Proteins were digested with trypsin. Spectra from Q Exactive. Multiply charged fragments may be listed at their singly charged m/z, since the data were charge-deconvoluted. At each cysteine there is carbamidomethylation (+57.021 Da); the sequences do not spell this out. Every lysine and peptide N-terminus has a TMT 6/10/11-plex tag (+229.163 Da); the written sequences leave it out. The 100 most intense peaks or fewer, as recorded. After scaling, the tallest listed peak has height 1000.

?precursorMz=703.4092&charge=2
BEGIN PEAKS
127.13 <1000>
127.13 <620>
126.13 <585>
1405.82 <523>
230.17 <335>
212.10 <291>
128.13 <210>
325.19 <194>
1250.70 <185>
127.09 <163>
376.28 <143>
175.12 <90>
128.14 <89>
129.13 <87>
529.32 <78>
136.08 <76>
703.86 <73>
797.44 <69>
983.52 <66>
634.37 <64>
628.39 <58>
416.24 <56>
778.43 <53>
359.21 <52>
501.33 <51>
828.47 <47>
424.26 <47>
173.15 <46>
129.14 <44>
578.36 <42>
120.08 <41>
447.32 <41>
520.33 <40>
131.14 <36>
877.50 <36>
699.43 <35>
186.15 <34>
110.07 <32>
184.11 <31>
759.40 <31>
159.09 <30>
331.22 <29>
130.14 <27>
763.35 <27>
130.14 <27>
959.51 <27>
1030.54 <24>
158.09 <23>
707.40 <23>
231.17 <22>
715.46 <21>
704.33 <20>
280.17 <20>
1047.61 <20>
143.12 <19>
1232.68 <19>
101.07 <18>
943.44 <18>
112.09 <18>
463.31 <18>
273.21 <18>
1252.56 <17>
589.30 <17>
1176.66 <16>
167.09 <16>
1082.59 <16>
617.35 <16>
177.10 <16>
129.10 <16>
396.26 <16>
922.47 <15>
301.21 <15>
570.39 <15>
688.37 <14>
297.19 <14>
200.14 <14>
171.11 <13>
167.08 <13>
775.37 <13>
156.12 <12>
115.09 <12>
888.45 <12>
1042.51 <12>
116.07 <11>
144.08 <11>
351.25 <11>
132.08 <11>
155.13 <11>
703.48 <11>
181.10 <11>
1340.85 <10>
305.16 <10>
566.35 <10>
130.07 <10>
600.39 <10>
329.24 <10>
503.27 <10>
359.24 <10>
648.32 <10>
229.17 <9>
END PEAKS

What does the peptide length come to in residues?
9 residues long.

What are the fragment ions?
376.28 y1 +K, 447.32 y2 +A, 578.36 y3 +M, 707.40 y4 +E, 778.43 y5 +A, 877.50 y6 +V, 1047.61 y8 +GI, 359.21 b1 +E, 416.24 b2 +G, 529.32 b3 +I, 628.39 b4 +V, 699.43 b5 +A, 828.47 b6 +E, 959.51 b7 +M, 1030.54 b8 +A, 331.22 a1, 501.33 a3, 600.39 a4, 1405.82 precursor, 230.17 intact tag, 126.13 reporter, 127.13 reporter, 127.13 reporter, 128.13 reporter, 128.14 reporter, 129.13 reporter, 129.14 reporter, 130.14 reporter, 130.14 reporter, 131.14 reporter, 231.17 intact tag iso1

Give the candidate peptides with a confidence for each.
EGIVAEMAK
Conf.: 0.99

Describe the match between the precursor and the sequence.
theoretical_mz=703.4099; error=-1.0 ppm.

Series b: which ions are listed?
b1, b2, b3, b4, b5, b6, b7 and b8.

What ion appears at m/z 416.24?
The peak at m/z 416.24 is the ion b2, which here means the first 2 residues (EG), charge 1+.

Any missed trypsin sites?
No site was missed.